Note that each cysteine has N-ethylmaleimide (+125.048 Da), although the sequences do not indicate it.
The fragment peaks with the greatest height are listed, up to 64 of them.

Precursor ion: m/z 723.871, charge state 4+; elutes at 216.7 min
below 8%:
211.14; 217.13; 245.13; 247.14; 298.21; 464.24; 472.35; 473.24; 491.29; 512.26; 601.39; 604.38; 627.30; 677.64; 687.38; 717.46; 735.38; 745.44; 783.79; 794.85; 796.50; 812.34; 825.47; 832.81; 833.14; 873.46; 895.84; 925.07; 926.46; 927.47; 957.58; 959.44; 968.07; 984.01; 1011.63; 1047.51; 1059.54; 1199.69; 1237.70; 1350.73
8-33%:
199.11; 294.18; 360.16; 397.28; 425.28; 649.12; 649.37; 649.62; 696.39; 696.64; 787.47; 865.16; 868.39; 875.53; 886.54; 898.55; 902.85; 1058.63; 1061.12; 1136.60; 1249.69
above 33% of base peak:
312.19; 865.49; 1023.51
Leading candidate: KYDEEFKPFM[Oxidation]EQFVTAVWELLVK, 0.90
Elemental formula: C138H202N28O38S; Bonds covered: 9 of 22; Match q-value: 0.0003; Source protein: Exportin-2 (Cse1, Q9XZU1); Position in protein: 284-306; Precursor neutral mass: 2891.455 Da; Residues whose order the peaks leave open: K1-F6, K7-Q12, L20-K23
Peak identities: 472.35 is y4; 601.39 is y5; 787.47 is y6; 794.85 is b12²⁺; 812.34 is b6; 868.39 is b13²⁺; 886.54 is y7; 957.58 is y8; 959.44 is b15-H2O²⁺; 1058.63 is y9
Probable second peptide in the scan: IPPNPQEAEAVSAAVHELLLVLLTSRK, charge 4, m/z 724.66; its peaks: 211.14 is b2; 491.29 is y4; 604.38 is y5; 717.46 is y6; 1047.51 is b10

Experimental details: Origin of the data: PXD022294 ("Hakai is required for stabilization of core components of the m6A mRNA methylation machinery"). Sample from Drosophila melanogaster. Sample details: strain: S2R+; material: cells; genotype: control knockdown (lacZ dsRNA). The proteins had been digested by trypsin. Fragment spectra were generated by HCD and measured on Q Exactive Plus.